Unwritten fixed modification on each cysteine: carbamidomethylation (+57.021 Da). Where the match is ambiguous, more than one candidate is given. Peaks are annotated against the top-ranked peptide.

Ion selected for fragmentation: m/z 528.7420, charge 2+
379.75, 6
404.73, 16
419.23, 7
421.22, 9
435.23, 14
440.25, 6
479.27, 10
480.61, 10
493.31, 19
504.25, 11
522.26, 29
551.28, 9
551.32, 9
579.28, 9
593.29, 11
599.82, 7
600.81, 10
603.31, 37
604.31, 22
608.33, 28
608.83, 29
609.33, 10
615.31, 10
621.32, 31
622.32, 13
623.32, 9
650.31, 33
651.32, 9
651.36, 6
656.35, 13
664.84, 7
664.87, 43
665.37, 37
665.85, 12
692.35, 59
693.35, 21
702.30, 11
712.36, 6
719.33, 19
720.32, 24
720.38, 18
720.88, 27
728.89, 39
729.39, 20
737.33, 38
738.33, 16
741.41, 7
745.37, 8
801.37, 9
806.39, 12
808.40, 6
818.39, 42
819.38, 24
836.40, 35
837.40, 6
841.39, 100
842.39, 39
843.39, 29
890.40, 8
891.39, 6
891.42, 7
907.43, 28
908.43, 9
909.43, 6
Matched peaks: 421.22 [y8^2+] | 579.28 [b5] | 615.31 [y6] | 650.31 [b6] | 651.32 [b6 iso1] | 719.33 [b7-H2O] | 720.32 [b7-NH3] | 737.33 [b7] | 738.33 [b7 iso1] | 808.40 [a8] | 818.39 [b8-H2O] | 836.40 [b8] | 837.40 [b8 iso1] | 841.39 [y8] | 842.39 [y8 iso1] | 890.40 [b9-NH3] | 907.43 [b9] | 908.43 [b9 iso1]
Proposed sequence: TNPEHASVAM
P(correct): 0.99
Alternative assignments: none
Modifications: none | Elemental formula: C43H69N13O16S | Calculated mass: 1055.4706 Da | Precursor error: -1.1 ppm | Protein match: RNA-binding protein 3 (RBM3, P98179) | Protein positions: 55-64 | Precursor neutral mass: 1055.469 Da | Specificity: one end was not made by the enzyme | Residues whose order the peaks leave open: T1-N2, P3-E4

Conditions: Species sampled: Homo sapiens. Sample conditions: material: neural retina; clinical group: healthy (no visual impairment). Protein cleavage by chymotrypsin. Instrument used: timsTOF Pro 2. Fragments were measured at unit resolution, so match them within 0.5 m/z.